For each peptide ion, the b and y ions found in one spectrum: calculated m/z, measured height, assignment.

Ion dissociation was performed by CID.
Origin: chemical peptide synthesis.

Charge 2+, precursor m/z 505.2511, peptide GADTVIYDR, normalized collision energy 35
244.093=1 b3
290.146=5 y2
345.140=8 b4
441.222=3 y7(2+)
444.209=60 b5
453.209=26 y3
557.293=20 b6
566.293=100 y4
665.362=11 y5
720.356=5 b7
766.409=4 y6
835.383=2 b8
881.436=4 y7

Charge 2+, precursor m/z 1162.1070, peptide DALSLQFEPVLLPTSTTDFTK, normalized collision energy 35
611.304=2 y5
628.330=3 b6
712.351=1 y6
774.911=4 y14(2+)
775.398=6 b7
799.383=4 y7
900.431=1 y8
904.441=23 b8
969.017=3 y17(2+)
997.484=100 y9
1069.075=2 y19(2+)
1100.562=9 b10
1104.594=2 y20(2+)
1110.568=40 y10
1213.646=17 b11
1223.652=18 y11
1322.720=1 y12
1326.730=37 b12
1419.773=92 y13
1548.816=26 y14
1695.884=16 y15
1823.943=6 y16
1928.985=1 b18

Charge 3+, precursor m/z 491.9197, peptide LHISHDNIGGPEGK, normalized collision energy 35
147.113=4 y1
204.134=18 y2
215.618=2 y4(2+)
226.137=3 b4(2+)
244.129=5 y5(2+)
251.150=43 b2
272.640=4 y6(2+)
294.666=5 b5(2+)
329.182=3 y7(2+)
333.177=2 y3
352.180=21 b6(2+)
364.234=12 b3
386.203=5 y8(2+)
409.201=69 b7(2+)
430.230=6 y4
443.717=16 y9(2+)
451.266=6 b4
465.743=45 b8(2+)
487.251=9 y5
512.246=16 y10(2+)
522.765=9 b10(2+)
544.273=100 y6
555.762=24 y11(2+)
571.291=5 b11(2+)
588.325=7 b5
612.304=73 y12(2+)
635.812=40 b12(2+)
657.357=14 y7
664.323=10 b13(2+)
680.834=35 y13(2+)
703.352=4 b6
771.400=11 y8
817.395=9 b7
886.427=6 y9
930.479=3 b8
987.501=2 b9
1044.522=3 b10

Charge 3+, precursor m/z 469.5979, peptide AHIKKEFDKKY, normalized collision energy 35
182.081=16 y1
209.103=64 b2
289.692=15 b5(2+)
310.176=19 y2
322.187=24 b3
350.687=15 y5(2+)
354.214=13 b6(2+)
415.208=15 y6(2+)
427.748=7 b7(2+)
438.271=32 y3
450.282=39 b4
479.256=4 y7(2+)
485.261=27 b8(2+)
543.303=26 y8(2+)
549.309=38 b9(2+)
553.298=8 y4
578.377=11 b5
599.845=100 y9(2+)
613.356=56 b10(2+)
668.375=8 y10(2+)
700.366=12 y5
707.420=4 b6
829.409=7 y6
854.488=1 b7
957.504=7 y7
969.515=8 b8
1097.610=2 b9

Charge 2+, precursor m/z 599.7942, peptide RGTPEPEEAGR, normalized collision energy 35
175.119=4 y1
214.130=2 b2
232.140=3 y2
271.140=3 b5(2+)
303.178=55 y3
315.178=6 b3
412.230=2 b4
432.220=40 y4
442.709=2 y8(2+)
448.709=2 b8(2+)
484.228=5 b9(2+)
512.738=1 b10(2+)
541.273=93 b5
561.263=3 y5
638.326=3 b6
658.315=100 y6
767.368=43 b7
787.358=3 y7
884.411=22 y8
896.411=66 b8
967.448=16 b9
985.458=8 y9
1024.469=19 b10
1042.480=27 y10

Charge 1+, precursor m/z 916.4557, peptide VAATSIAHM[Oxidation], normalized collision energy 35
303.112=20 y2
374.149=25 y3
430.230=2 b5
487.233=5 y4
543.314=5 b6
574.265=11 y5
614.351=8 b7
675.313=11 y6
746.350=16 y7
751.410=100 b8
817.387=1 y8